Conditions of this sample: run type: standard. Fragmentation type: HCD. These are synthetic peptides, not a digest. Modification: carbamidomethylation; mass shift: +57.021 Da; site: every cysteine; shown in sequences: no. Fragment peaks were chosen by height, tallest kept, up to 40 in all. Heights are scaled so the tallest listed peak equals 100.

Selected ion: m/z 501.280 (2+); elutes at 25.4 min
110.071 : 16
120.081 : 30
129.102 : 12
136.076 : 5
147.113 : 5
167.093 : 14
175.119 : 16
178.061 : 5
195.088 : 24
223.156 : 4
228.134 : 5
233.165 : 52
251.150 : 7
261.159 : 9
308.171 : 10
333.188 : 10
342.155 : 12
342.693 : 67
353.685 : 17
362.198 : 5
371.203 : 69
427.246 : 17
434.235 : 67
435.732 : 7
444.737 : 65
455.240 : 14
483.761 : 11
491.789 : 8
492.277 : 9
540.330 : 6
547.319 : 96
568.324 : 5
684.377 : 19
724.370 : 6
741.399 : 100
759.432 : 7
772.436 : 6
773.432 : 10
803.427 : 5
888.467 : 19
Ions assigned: y1 +R = 175.12 | y3 +SA = 333.19 | y4 +T = 434.24 | y5 +L = 547.32 | y6 +H = 684.38 | y6 2+ = 342.69 | y7 +G = 741.40 | y7 2+ = 371.20 | y8 +F = 888.47 | y8 2+ = 444.74 | b2 +LF = 261.16 | b4 +GH = 455.24 | b5 +L = 568.32 | y7-NH3 = 724.37 | y7-H2O 2+ = 362.20 | y8-H2O 2+ = 435.73 | a2 = 233.17 | a4 = 427.25 | a5 = 540.33 | p-H2O 2+ = 492.28 | internal-GH-CO = 167.09 | internal-GH = 195.09 | internal-HL-CO = 223.16 | internal-HL = 251.15 | internal-GHL = 308.17 | internal-FGH = 342.16 | imm. H = 110.07 | imm. F = 120.08
Candidate sequences:
1. LFGHLTSAR [99%]
PTMs: none
Molecular formula: C45H72N14O12
Theoretical neutral mass: 1000.5454 Da
Explained intensity: 89%
Stretches of unproven order: S7-A8